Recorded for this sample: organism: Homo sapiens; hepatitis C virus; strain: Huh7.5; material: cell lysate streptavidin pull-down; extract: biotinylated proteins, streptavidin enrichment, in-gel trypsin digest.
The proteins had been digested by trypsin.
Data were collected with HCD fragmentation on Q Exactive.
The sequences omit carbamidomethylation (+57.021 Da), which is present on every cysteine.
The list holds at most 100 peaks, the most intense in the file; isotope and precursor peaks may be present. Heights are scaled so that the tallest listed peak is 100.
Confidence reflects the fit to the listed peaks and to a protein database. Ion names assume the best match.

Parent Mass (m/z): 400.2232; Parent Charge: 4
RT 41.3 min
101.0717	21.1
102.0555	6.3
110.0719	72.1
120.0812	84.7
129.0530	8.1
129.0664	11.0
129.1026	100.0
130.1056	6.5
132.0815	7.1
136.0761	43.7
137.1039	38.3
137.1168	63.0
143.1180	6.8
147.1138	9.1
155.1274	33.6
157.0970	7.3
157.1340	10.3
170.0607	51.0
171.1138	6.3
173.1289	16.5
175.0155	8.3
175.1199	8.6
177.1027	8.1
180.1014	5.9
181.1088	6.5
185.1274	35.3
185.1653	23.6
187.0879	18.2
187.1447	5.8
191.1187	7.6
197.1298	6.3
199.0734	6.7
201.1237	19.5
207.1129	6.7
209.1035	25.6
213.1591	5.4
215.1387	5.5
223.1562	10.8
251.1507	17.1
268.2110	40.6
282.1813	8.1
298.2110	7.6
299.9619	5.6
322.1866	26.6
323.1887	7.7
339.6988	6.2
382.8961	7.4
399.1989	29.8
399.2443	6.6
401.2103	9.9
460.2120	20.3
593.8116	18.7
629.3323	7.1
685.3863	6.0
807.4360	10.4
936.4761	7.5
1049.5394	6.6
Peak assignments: 110.0719 = Imm-H, 137.1168 = y1-H2O, 268.2110 = y2, 155.1274 = y1, 322.1866 = LAH internal, 101.0717 = a2, 593.8116 = y9^2, 129.0664 = b2, 807.4360 = y6, 323.1887 = LAH internal isotope, 936.4761 = y7, 629.3323 = y10^2, 1049.5394 = b10, 102.0555 = Imm-E, 339.6988 = y5^2
Proposed peptides:
* AGVLAHLEEER(+10.01)DLK(+8.01) [0.99]
Mods: a heavy SILAC label on R11 and a heavy SILAC label on K14 | Molecular formula: C56[13C]12H114N14[15N]6O23 | Bond coverage: 9 of 13 | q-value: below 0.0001 | Residues the ladder does not order: A1-G2, V3-L4, H6-L7, R11-D12